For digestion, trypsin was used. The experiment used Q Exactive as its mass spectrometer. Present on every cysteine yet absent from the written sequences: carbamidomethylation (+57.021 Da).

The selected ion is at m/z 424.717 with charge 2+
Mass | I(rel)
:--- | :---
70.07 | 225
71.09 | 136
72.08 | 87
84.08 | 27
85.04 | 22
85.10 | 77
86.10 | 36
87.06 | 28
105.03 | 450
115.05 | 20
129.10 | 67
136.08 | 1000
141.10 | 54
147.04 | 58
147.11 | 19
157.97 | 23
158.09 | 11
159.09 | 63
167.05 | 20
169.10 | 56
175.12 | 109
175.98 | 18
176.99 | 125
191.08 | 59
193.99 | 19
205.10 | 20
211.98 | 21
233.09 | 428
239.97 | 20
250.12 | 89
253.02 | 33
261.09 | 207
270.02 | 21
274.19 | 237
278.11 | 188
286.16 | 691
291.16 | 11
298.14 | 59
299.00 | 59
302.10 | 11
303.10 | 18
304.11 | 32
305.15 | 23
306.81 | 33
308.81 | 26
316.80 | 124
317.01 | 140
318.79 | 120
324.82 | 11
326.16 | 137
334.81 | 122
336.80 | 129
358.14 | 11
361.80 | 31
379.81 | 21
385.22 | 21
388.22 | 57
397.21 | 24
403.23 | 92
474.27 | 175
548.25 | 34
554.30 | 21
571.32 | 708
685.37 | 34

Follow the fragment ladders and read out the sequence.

With m/z 424.717 and charge 2+, the precursor has a neutral mass of 847.419 Da.

Reading the y ions from the C-terminus, with water plus a proton (19.018) as the start:
y1 175.12: +156.10 = R
y2 274.19: +99.07 = V
y3 403.23: +129.04 = E
y4 474.27: +71.04 = A
y5 571.32: +97.05 = P
y6 685.37: +114.05 = N
From the last y ion to the whole peptide (MH+): 163.06 = Y

Sequence matched: YNPAEVR (theoretical mass 847.419 Da).

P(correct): 0.99
Annotated peaks: 175.12 y1+, 274.19 y2+, 403.23 y3+, 474.27 y4+, 571.32 y5+, 286.16 y5++, 685.37 y6+, 278.11 b2+, 158.09 y1-NH3+, 385.22 y3-H2O+, 554.30 y5-NH3+, 261.09 b2-NH3+, 358.14 b3-NH3+, 250.12 a2+, 141.10 int(PA-CO), 169.10 int(PA), 298.14 int(PAE), 397.21 int(PAEV), 70.07 imm(P), 72.08 imm(V), 87.06 imm(N), 136.08 imm(Y)